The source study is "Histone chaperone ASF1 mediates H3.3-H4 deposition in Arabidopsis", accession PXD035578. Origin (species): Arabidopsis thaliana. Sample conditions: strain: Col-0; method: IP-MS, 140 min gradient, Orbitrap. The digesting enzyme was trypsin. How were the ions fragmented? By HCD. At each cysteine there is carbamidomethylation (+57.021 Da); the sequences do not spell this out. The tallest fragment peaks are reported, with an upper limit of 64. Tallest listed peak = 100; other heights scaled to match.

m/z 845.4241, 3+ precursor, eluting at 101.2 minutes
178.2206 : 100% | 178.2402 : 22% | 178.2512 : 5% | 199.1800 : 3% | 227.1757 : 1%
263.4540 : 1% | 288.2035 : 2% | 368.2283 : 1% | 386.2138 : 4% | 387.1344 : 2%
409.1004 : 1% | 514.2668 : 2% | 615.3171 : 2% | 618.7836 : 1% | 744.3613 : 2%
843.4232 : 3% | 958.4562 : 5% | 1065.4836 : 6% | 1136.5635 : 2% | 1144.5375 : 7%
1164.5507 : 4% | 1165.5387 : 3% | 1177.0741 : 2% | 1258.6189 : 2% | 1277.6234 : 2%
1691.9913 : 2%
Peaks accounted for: 386.2138 is y3+ | 514.2668 is y4+ | 615.3171 is y5+ | 744.3613 is y6+ | 843.4232 is y7+ | 958.4562 is y8+ | 1144.5375 is y9+ | 1065.4836 is b10+ | 1164.5507 is b11+ | 1277.6234 is b12+
Top candidate: [+27.9949]-IVATHTDSPDVLIWDVETQPNR
Certainty: 15%
Close rivals: IVATHTDS[+27.9949]PDVLIWDVETQPNR - 10%
Localization is not certain.
Measured neutral mass: 2533.250 Da